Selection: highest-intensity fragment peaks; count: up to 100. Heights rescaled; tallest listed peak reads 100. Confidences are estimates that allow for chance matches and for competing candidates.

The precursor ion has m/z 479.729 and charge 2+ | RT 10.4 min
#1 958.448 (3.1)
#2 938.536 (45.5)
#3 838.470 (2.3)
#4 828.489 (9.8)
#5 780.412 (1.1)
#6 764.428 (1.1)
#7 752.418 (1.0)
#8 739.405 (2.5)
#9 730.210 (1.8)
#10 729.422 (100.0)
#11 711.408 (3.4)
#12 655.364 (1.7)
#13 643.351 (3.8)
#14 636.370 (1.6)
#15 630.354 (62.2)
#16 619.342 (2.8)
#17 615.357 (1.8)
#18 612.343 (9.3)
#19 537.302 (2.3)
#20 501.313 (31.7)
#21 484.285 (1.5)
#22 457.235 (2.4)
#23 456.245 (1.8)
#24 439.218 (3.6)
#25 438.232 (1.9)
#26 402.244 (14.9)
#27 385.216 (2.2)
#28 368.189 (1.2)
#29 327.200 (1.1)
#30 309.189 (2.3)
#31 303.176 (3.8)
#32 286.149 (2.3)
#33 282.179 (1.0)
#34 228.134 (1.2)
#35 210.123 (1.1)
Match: no reliable match
Precursor neutral mass: 957.443 Da

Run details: The proteins underwent trypsin digestion. Instrument used: timsTOF Pro.